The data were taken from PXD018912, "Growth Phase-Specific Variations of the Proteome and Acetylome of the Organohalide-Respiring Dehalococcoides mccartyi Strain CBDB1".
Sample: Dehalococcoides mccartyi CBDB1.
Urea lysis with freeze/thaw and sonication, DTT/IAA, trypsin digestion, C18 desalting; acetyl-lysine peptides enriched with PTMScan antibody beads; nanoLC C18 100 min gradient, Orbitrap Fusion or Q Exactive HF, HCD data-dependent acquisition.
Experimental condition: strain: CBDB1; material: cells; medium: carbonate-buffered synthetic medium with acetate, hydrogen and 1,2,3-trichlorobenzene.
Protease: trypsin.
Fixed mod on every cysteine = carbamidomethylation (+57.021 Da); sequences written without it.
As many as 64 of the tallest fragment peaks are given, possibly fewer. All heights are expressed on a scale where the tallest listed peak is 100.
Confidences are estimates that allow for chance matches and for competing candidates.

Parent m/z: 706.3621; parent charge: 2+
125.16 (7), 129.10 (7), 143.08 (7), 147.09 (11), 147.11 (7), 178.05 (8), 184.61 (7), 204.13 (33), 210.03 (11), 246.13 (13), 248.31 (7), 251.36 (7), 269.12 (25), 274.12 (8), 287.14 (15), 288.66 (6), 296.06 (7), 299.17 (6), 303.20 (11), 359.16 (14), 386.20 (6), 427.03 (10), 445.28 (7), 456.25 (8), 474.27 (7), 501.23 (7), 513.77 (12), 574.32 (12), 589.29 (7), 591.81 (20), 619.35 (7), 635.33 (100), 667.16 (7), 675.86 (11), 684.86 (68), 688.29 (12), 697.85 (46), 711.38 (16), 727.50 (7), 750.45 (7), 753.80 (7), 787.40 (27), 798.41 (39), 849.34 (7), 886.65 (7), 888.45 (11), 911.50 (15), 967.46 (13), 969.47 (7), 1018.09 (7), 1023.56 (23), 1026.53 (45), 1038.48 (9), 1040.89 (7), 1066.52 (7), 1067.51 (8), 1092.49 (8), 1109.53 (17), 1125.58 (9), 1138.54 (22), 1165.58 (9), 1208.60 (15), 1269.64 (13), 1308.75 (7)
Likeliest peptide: [+43.0058]-VSGVDLSHEAAVGK - 0.80
Peak assignments:
| m/z | ion |
|---|---|
| 129.10 | y1-H2O |
| 143.08 | b1 |
| 147.11 | y1 |
| 204.13 | y2 |
| 269.12 | b3-H2O |
| 287.14 | b3 |
| 299.17 | AAVG internal |
| 303.20 | y3 |
| 359.16 | SGVD internal |
| 386.20 | b4 |
| 445.28 | y5 |
| 456.25 | y9^2 |
| 501.23 | b5 |
| 513.77 | y10^2 |
| 574.32 | y6 |
| 591.81 | y12^2 |
| 635.33 | y13^2 |
| 697.85 | parent-NH3^2 |
| 711.38 | y7 |
| 798.41 | y8 |
| 911.50 | y9 |
| 967.46 | b9 |
| 1026.53 | y10 |
| 1038.48 | b10 |
| 1109.53 | b11 |
| 1125.58 | y11 |
| 1165.58 | y12-NH3 |
| 1208.60 | b12 |
| 1269.64 | y13 |